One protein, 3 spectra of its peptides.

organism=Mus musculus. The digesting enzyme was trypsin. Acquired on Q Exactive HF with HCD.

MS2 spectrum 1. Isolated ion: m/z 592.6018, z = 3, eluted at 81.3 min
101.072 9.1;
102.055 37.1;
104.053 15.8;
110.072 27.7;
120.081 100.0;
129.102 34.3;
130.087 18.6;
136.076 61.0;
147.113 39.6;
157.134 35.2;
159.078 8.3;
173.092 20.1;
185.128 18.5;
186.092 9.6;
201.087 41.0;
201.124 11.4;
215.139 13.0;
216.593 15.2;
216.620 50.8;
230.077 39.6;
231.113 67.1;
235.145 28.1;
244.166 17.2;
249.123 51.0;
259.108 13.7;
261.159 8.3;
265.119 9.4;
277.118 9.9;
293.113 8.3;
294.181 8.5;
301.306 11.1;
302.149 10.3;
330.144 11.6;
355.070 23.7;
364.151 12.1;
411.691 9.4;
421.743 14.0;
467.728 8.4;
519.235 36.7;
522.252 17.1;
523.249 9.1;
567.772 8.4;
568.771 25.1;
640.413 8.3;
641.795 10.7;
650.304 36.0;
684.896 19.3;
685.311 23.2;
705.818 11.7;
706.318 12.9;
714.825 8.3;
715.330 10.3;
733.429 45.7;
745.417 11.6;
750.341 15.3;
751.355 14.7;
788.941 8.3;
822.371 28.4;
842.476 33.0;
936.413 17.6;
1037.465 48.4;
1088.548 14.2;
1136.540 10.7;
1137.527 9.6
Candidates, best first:
  EFAEYVTNHYRMLC, probability 99%
Ions assigned:
522.252 y4
685.311 y5
822.371 y6
411.691 y6 2+
936.413 y7
1037.465 y8
519.235 y8 2+
1136.540 y9
568.771 y9 2+
650.304 y10 2+
714.825 y11 2+
750.341 y12 2+
277.118 b2
705.818 b11 2+
641.795 y10-NH3 2+
706.318 y11-NH3 2+
259.108 b2-H2O
330.144 b3-H2O
102.055 a1
249.123 a2
173.092 AE-CO internal
201.087 AE internal
201.124 VT internal
265.119 EY-CO internal
293.113 EY internal
364.151 AEY internal
104.053 M immonium
110.072 H immonium
120.081 F immonium
136.076 Y immonium
715.330 y11 2+ iso1

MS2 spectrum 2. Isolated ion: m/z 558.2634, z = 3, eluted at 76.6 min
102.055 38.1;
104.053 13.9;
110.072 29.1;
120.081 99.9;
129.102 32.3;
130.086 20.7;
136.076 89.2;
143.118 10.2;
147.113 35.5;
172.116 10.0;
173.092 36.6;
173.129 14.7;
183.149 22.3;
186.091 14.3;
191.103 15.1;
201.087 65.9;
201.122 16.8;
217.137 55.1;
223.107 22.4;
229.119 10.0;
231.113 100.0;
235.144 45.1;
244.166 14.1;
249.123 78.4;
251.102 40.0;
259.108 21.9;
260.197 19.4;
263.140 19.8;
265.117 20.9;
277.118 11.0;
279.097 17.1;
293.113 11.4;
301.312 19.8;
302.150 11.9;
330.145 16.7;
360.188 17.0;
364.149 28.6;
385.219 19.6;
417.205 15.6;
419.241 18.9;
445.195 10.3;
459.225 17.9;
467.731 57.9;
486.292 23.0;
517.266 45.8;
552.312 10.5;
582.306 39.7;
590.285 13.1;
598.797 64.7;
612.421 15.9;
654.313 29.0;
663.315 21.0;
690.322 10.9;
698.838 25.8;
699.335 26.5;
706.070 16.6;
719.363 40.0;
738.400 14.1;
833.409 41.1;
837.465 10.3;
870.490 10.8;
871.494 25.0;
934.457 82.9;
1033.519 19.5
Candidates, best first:
  EFAEYVTNHYRML, probability 99%
Ions assigned:
263.140 y2
419.241 y3
582.306 y4
719.363 y5
360.188 y5 2+
833.409 y6
417.205 y6 2+
934.457 y7
467.731 y7 2+
1033.519 y8
517.266 y8 2+
598.797 y9 2+
663.315 y10 2+
698.838 y11 2+
277.118 b2
459.225 y7-NH3 2+
590.285 y9-NH3 2+
654.313 y10-H2O 2+
690.322 y11-NH3 2+
259.108 b2-H2O
330.145 b3-H2O
102.055 a1
249.123 a2
173.092 AE-CO internal
173.129 VT-CO internal
201.087 AE internal
201.122 VT internal
265.117 EY-CO internal
293.113 EY internal
364.149 AEY internal
104.053 M immonium
110.072 H immonium
120.081 F immonium
136.076 Y immonium
699.335 y11 2+ iso1

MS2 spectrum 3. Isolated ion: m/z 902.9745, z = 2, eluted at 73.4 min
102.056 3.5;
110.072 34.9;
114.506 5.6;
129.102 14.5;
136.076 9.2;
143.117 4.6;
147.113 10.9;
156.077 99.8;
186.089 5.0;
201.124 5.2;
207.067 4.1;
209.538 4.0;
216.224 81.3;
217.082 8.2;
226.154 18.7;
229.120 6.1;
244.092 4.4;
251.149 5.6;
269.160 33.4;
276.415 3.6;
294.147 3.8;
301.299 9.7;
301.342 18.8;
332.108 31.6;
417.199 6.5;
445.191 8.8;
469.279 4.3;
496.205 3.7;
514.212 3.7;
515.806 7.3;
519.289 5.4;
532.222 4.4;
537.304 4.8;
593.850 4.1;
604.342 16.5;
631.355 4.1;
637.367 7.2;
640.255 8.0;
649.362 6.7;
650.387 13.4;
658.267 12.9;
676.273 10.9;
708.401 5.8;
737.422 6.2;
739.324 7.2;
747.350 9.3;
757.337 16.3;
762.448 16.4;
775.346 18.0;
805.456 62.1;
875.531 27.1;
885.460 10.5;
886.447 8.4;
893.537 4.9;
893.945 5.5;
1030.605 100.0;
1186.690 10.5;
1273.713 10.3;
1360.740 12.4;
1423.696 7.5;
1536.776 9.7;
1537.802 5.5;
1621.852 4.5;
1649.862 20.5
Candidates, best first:
  SEDLSSGVPKPPAASILH, probability 99%
Ions assigned:
156.077 y1
269.160 y2
469.279 y4
708.401 y7
805.456 y8
1030.605 y10
515.806 y10 2+
1186.690 y12
593.850 y12 2+
1273.713 y13
637.367 y13 2+
1360.740 y14
737.422 y15 2+
217.082 b2
332.108 b3
445.191 b4
532.222 b5
676.273 b7
775.346 b8
1423.696 b15
1536.776 b16
1649.862 b17
251.149 y2-H2O
514.212 b5-H2O
658.267 b7-H2O
757.337 b8-H2O
417.199 a4
747.350 a8
201.124 LS internal
226.154 PK internal
537.304 PPAASI internal
102.056 E immonium
110.072 H immonium

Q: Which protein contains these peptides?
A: Ras/Rap GTPase-activating protein SynGAP (Syngap1, F6SEU4).

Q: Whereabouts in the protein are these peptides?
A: EFAEYVTNHYRML (419-431), EFAEYVTNHYRMLC (419-432), SEDLSSGVPKPPAASILH (985-1002).

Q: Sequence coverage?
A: 2% coverage, from 32 of 1340 residues.